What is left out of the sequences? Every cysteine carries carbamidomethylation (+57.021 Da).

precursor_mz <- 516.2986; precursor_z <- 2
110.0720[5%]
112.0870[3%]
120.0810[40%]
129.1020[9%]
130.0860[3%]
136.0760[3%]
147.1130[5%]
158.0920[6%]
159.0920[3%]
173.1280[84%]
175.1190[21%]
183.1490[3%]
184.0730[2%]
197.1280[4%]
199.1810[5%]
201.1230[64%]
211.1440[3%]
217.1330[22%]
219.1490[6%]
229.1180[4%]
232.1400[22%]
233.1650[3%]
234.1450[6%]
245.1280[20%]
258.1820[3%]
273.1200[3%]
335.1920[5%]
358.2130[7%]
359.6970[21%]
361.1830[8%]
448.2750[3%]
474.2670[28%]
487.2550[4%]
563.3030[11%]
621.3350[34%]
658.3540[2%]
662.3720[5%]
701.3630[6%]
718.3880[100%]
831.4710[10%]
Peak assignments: {"112.0870": "immonium R-17", "120.0810": "immonium F", "158.0920": "y1-17", "173.1280": "a2", "175.1190": "y1", "183.1490": "LP-28 internal", "201.1230": "b2", "211.1440": "LP internal", "217.1330": "PF-28 internal", "232.1400": "y2", "245.1280": "PF internal", "358.2130": "LPF internal", "359.6970": "y6(2+)", "361.1830": "y3", "474.2670": "y4", "487.2550": "PFLE internal", "621.3350": "y5", "701.3630": "y6-17", "718.3880": "y6", "831.4710": "y7"}
Interpretation: SLLPFLEGR [99%]
Modified residues: none; Elemental formula: C48H78N12O13; Intensity explained: 85%; Cleavages seen: 7 of 8

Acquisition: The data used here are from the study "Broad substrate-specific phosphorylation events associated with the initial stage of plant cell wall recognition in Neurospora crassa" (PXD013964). Taxon: Neurospora crassa. Conditions of this sample: strain: FGSC 2489; genotype: wild type; medium: Vogel's salts, pre-grown on 2% sucrose; treatment: glucomannodextrins; dose: 2 mM; time: 2 minute. Proteins were proteolysed with trypsin. The instrument in this experiment was Q Exactive.